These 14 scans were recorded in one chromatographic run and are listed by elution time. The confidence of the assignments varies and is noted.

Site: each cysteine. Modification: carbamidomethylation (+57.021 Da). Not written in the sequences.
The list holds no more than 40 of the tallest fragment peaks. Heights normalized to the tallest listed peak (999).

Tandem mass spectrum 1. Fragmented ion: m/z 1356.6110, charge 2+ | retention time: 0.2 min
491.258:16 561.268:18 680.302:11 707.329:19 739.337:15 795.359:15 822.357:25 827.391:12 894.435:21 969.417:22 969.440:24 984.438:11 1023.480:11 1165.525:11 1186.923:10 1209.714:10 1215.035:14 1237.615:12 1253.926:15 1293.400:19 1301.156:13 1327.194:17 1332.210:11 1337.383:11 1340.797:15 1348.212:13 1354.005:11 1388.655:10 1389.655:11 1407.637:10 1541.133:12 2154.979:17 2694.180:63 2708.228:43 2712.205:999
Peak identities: p (2712.205); y7 (822.357); y8 (969.417); b8 (894.435); y6 (707.329); b5 (561.268); y4 (491.258); b7 (795.359); b11-NH3 (1165.525)
Sequences that fit:
  NGIEFYAVNSSFEGEVFDSETQSR - 90%
Elemental formula: C118H170N30O44; Bond coverage: 7 of 23; Protein's organism: Chryseobacterium nematophagum

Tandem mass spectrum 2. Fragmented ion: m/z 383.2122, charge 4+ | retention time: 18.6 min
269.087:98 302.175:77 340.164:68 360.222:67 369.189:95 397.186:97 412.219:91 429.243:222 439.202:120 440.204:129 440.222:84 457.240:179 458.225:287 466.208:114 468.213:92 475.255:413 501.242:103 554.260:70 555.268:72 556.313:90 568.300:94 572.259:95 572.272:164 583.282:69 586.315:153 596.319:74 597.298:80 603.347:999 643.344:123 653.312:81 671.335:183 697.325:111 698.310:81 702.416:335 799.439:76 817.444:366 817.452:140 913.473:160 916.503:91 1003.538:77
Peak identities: y5 (603.347); y4 (475.255); y7 (817.444); y6 (702.416); y4-NH3 (458.225); y4-H2O (457.240); y5-NH3 (586.315); y8 (916.503); b7-NH3 (597.298); y5^2 (302.175); y9 (1003.538); y7-H2O (799.439); b7-H2O (596.319); y3 (360.222)
Sequences that fit:
  LKGNGGSVDVKDNVK - 99%
Elemental formula: C64H112N20O23; Bond coverage: 7 of 14; Protein's organism: Chryseobacterium nematophagum

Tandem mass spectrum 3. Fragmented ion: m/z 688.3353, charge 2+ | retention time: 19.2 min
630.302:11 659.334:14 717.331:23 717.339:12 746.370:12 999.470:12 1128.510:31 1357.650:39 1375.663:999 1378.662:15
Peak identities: p (1375.663); b10 (1128.510); b6 (717.331); y6 (659.334); b9 (999.470); y7 (746.370); b5 (630.302)
Sequences that fit:
  GREWTSPQGETK - 90%
Elemental formula: C58H90N18O21; Bond coverage: 4 of 11

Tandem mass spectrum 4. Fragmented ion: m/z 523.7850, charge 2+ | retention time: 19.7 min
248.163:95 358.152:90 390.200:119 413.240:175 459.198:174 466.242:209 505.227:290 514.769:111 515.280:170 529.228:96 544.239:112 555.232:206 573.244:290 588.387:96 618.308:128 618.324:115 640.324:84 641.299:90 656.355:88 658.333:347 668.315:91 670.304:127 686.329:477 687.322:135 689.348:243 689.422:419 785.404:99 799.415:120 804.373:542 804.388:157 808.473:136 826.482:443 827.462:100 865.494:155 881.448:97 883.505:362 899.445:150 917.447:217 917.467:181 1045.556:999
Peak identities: b6 (686.329); y7 (826.482); y6 (689.422); y8 (883.505); a6 (658.333); b5 (573.244); internal HTNI (466.242); b5-H2O (555.232); b4 (459.198); y8-H2O (865.494); y7-H2O (808.473); b7 (799.415); y2 (248.163); b6-H2O (668.315); b3 (358.152)
Sequences that fit:
  YGHTNIITK - 99%
Elemental formula: C47H75N13O14; Bond coverage: 7 of 8; Protein's organism: Chryseobacterium nematophagum

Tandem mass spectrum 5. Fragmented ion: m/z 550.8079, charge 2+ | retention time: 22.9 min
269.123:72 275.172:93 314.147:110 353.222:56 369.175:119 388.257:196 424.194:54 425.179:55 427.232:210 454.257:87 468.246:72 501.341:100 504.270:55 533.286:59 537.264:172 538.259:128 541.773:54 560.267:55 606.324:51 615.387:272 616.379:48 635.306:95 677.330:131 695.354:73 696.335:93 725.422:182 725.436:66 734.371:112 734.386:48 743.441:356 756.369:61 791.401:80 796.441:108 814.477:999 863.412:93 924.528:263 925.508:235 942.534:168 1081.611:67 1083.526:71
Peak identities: y7 (814.477); y6 (743.441); y5 (615.387); y8-NH3 (925.508); internal AQNL (427.232); y3 (388.257); y8 (942.534); internal AQN (314.147); y4 (501.341); y2 (275.172); b7-NH3 (696.335); b7-H2O (695.354); b3-H2O (269.123)
Sequences that fit:
  GTQAQNLIQK - 99%
Elemental formula: C46H81N15O16; Bond coverage: 7 of 9; Protein's organism: Chryseobacterium nematophagum

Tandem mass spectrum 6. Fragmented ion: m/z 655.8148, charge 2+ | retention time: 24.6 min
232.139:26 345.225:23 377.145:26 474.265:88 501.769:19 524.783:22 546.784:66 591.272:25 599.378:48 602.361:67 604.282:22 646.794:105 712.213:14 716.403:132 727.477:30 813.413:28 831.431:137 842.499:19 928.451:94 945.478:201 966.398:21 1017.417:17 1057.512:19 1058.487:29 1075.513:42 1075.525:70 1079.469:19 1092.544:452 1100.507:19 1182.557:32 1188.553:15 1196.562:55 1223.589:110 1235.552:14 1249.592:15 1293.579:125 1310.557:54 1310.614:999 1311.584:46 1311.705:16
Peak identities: p (1310.614); y9 (1092.544); y8 (945.478); y7 (831.431); y6 (716.403); y10 (1223.589); p-H2O^2 (646.794); y8-NH3 (928.451); y4 (474.265); y5 (602.361); y9^2 (546.784); y9-NH3 (1075.513); y7-H2O (813.413); y2 (232.139); internal FND (377.145); y3 (345.225); b8 (966.398); b9 (1079.469)
Sequences that fit:
  SMFNDNKEIGR - 99%
Elemental formula: C54H87N17O19S; Bond coverage: 9 of 10; Protein's organism: Chryseobacterium nematophagum

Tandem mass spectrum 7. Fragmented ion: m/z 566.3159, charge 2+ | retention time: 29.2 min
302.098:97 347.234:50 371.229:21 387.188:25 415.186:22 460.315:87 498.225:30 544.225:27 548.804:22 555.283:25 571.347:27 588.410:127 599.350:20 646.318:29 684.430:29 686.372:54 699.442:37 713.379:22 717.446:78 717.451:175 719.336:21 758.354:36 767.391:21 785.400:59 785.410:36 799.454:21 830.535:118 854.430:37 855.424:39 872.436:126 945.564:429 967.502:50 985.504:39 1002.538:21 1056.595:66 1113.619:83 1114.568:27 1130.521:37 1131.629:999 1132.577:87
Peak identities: p (1131.629); y8 (945.564); y6 (717.451); y5 (588.410); b8 (872.436); y7 (830.535); b3 (302.098); y4 (460.315); y9-H2O (1056.595); b7 (785.400); y3 (347.234); b9-H2O (967.502); b8-NH3 (855.424); b8-H2O (854.430); y6-H2O (699.442); b5 (544.225); a4 (387.188); b4 (415.186); internal LEK (371.229); b7-H2O (767.391)
Sequences that fit:
  GEDLEKLSIK - 99%
Elemental formula: C49H86N12O18; Bond coverage: 7 of 9

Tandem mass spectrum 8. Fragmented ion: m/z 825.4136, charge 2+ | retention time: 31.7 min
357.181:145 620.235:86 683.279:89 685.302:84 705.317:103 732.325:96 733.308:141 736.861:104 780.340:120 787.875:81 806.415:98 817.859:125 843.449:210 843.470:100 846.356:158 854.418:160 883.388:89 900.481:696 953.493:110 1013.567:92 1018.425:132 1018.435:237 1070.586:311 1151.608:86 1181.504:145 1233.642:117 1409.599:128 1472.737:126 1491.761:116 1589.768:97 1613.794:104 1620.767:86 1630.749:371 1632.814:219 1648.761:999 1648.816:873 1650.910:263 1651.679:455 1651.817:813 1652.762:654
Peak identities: y9 (900.481); y11 (1070.586); y8 (843.449); b8-NH3 (733.308); y12 (1233.642); y15 (1491.761); b8-H2O (732.325); y10 (1013.567); b7-NH3 (620.235)
Sequences that fit:
  SAGNSYGIGPTSNSLPK - 90%
Elemental formula: C70H112N20O26; Bond coverage: 6 of 16; Protein's organism: Chryseobacterium nematophagum

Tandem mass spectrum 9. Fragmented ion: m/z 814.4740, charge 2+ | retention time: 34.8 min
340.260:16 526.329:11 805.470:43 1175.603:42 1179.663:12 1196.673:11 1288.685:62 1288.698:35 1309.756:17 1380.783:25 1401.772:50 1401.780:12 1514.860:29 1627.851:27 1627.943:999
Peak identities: p (1627.943); y13 (1288.685); y14 (1401.772); p-H2O^2 (805.470); y12 (1175.603); y15 (1514.860); b14 (1380.783); b13 (1309.756); b3 (340.260); b12 (1196.673)
Sequences that fit:
  ILIIGEGGRESALATK - 90%
Elemental formula: C71H126N20O23; Bond coverage: 7 of 15; Protein's organism: Chryseobacterium nematophagum

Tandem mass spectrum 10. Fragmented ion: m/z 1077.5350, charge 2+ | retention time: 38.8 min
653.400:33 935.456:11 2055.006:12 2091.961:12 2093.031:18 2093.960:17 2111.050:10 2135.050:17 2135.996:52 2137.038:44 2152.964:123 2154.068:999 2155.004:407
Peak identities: p (2154.068); y6 (653.400); y19 (2055.006)
Sequences that fit:
  VWASHNLGADTSFDPNVPVK - 60%

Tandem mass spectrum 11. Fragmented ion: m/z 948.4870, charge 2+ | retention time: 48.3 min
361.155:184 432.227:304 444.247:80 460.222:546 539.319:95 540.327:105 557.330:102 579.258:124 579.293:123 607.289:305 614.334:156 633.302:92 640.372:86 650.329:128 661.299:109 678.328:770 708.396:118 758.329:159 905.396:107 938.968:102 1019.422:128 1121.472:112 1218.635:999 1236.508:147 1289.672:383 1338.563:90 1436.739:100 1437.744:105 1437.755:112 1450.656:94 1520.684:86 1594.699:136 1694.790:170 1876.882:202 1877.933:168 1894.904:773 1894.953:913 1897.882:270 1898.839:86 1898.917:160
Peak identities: y11 (1218.635); b6 (678.328); b4 (460.222); y12 (1289.672); b5 (607.289); a4 (432.227); b3 (361.155); a6 (650.329); a5 (579.293); y6 (708.396); y13 iso1 (1437.755); b6-NH3 (661.299); y13 iso1 (1437.744); y13 (1436.739)
Sequences that fit:
  M[Oxidation]VNVFAPGQDIYSTIPK - 85%
Elemental formula: C86H134N20O26S; Bond coverage: 5 of 16; Protein's organism: Chryseobacterium nematophagum

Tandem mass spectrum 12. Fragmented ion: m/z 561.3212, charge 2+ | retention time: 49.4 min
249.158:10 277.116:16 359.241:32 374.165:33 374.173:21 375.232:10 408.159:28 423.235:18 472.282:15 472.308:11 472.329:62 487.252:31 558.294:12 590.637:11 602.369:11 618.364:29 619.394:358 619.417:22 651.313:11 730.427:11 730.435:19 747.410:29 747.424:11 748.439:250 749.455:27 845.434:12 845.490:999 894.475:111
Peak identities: y7 (845.490); y5 (619.394); y6 (748.439); y4 (472.329); y3 (359.241); internal PEF (374.173); internal PEFIA (558.294); y6-H2O (730.427); y5-NH3 (602.369); a2 (249.158)
Sequences that fit:
  YLPEFIALR - 99%
Elemental formula: C55H84N12O13; Bond coverage: 5 of 8; Protein's organism: Chryseobacterium nematophagum

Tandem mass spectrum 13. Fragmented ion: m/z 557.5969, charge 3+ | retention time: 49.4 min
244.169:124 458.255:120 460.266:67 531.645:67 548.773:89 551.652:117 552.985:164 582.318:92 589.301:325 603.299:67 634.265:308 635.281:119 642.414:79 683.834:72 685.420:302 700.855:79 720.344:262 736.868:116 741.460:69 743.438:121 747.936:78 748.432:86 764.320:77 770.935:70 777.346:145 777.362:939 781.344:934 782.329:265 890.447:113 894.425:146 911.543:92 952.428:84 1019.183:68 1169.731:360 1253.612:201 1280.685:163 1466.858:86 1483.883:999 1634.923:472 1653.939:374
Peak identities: y7 (777.362); b7 (781.344); y5 (589.301); b6 (634.265); y6 (720.344); b8 (894.425); y2 (244.169); y4 (458.255); y8 (890.447); b7-NH3 (764.320)
Sequences that fit:
  KMGEMGFLGMMVDPK - 99%
Elemental formula: C72H119N17O20S4; Bond coverage: 7 of 14; Protein's organism: Chryseobacterium nematophagum

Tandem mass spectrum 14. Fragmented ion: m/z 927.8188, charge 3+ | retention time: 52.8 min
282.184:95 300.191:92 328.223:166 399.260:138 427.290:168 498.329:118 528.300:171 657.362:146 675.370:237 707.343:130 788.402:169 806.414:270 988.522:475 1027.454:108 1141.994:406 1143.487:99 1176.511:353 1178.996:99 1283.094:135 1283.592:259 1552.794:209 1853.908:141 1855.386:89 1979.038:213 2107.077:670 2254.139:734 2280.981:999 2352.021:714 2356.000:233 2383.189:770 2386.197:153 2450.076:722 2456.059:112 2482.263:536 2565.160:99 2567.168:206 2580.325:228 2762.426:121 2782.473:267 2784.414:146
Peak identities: y20 (2383.189); y19 (2254.139); y18 (2107.077); y21 (2482.263); y17^2 (988.522); b7 (806.414); b6 (675.370); y13 (1552.794); b5 (528.300); b7-H2O (788.402); b6-H2O (657.362); b4 (399.260); b3-H2O (282.184); b3 (300.191)
Sequences that fit:
  VTVVEFMPNIVPVEDEEISKHLEK - 90%
Elemental formula: C125H201N29O40S; Bond coverage: 6 of 23; Protein's organism: Chryseobacterium nematophagum

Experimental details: The sample was prepared from Chryseobacterium nematophagum. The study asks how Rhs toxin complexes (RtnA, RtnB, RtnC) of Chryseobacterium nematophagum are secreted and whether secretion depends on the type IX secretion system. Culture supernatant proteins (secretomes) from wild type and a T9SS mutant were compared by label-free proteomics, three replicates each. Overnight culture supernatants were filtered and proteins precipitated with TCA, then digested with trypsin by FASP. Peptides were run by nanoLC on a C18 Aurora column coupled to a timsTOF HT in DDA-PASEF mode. Digested with trypsin. Source instrument: timsTOF HT.